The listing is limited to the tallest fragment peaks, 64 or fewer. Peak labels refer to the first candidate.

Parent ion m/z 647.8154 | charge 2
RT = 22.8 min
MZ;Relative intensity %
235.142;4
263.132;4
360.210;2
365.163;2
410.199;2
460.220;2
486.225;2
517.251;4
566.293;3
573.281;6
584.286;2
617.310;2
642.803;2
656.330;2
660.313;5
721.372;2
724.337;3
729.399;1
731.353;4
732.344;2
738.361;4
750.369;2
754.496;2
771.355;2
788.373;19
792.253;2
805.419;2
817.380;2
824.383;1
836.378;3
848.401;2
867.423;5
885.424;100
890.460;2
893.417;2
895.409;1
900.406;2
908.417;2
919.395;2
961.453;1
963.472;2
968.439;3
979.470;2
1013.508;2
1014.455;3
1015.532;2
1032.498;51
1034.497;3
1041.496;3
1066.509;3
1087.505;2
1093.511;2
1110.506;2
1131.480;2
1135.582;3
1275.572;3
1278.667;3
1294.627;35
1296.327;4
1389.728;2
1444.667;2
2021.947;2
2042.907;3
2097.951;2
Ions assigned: 573.28 [y4] | 660.31 [y5] | 731.35 [y6] | 788.37 [y7] | 885.42 [y8] | 1032.50 [y9] | 566.29 [y10^2+] | 263.13 [b2] | 410.20 [b3] | 771.36 [y7-NH3] | 867.42 [y8-H2O] | 1014.46 [y9-H2O] | 617.31 [b6-H2O] | 235.14 [a2] | 1294.63 [p] | 732.34 [y6 iso1]
Assignment: YVFPGASHNRF
P(correct): 0.99
Modified residues: none | Precursor error: -7.1 ppm | Bond coverage: 7 of 10 | Protein: Deoxynucleoside triphosphate triphosphohydrolase SAMHD1 (SAMHD1, Q9Y3Z3) | Position in protein: 155-165 | Species: Homo sapiens | Measured neutral mass: 1293.616 Da | Stretches of unproven order: H8-F11

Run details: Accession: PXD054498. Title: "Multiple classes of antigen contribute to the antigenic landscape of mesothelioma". This sample is of Homo sapiens origin. Conditions of this sample: material: pleural effusion cells; clinical group: epithelioid malignant pleural mesothelioma; extract: HLA class I peptides (W6/32 immunoprecipitation). Protease digestion: not performed. MS instrument: Bruker Daltonics timsTOF series.